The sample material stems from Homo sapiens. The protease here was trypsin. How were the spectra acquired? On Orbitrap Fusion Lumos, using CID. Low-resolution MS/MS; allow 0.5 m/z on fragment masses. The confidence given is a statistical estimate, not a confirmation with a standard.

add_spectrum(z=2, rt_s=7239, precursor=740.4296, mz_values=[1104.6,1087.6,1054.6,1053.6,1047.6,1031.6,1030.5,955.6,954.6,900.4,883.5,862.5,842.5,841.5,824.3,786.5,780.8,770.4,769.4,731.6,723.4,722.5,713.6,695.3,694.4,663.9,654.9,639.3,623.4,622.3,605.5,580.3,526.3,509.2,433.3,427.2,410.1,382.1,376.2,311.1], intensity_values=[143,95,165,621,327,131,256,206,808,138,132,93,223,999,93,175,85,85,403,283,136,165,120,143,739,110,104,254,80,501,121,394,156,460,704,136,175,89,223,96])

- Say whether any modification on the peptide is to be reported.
  Yes. Modification list: a TMT 6/10/11-plex tag on K12.

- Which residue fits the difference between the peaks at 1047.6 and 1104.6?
  The gap amounts to 57.0; the matching residue is glycine (G) at residue mass 57.0.

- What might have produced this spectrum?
  GNVGVVLFNFGK(tmt) (confidence 99%)

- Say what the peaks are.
  311.1 b4-17
376.2 y1
410.1 b5-17
427.2 b5
433.3 y2
509.2 b6-17
526.3 b6
580.3 y3
605.5 y9^2
622.3 b7-17
623.4 b7-17+i
639.3 b7
654.9 y10^2
694.4 y4
695.3 y4+i
731.6 precursor-18^2
769.4 b8-17
770.4 b8-17+i
786.5 b8
841.5 y5
842.5 y5+i
883.5 b9-17
900.4 b9
954.6 y6
955.6 y6+i
1030.5 b10-17
1031.6 b10-17+i
1047.6 b10
1053.6 y7
1054.6 y7+i
1087.6 b11-17
1104.6 b11

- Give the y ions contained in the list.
  y1, y2, y3, y4, y5, y6, y7, y9 and y10.

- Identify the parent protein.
  Deoxyuridine 5'-triphosphate nucleotidohydrolase, mitochondrial (DUT, P33316), residues 195 to 206.